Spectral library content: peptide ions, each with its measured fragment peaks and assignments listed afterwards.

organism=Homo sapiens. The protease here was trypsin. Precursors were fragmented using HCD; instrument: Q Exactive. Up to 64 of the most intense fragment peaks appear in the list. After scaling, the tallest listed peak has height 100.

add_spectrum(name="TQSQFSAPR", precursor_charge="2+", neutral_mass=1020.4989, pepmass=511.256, mass_to_charge=[101.071, 119.082, 120.081, 129.102, 136.076, 140.071, 147.113, 158.093, 175.119, 193.097, 195.077, 203.102, 212.102, 212.139, 213.087, 216.098, 219.019, 230.114, 231.097, 255.145, 272.172, 309.118, 317.143, 343.210, 416.260, 430.240, 452.224, 534.802, 577.309, 604.323, 688.340, 705.365, 774.387, 790.389, 792.400, 903.447], RelativeIntensity=[9, 41, 4, 9, 11, 3, 4, 3, 8, 3, 16, 10, 3, 4, 4, 8, 2, 29, 8, 20, 11, 2, 3, 9, 3, 25, 3, 4, 33, 4, 4, 14, 4, 10, 100, 7], annotation=["imm Q", "", "imm F", "", "", "", "", "y1-NH3", "y1", "", "", "", "b2-H2O", "", "b2-NH3", "int(QS)", "", "b2", "", "y2-NH3", "y2", "", "b3", "y3", "", "y4", "y8-NH3^2", "", "y5", "", "y6-NH3", "y6", "y7-H2O", "", "y7", ""])
Match confidence: 0.99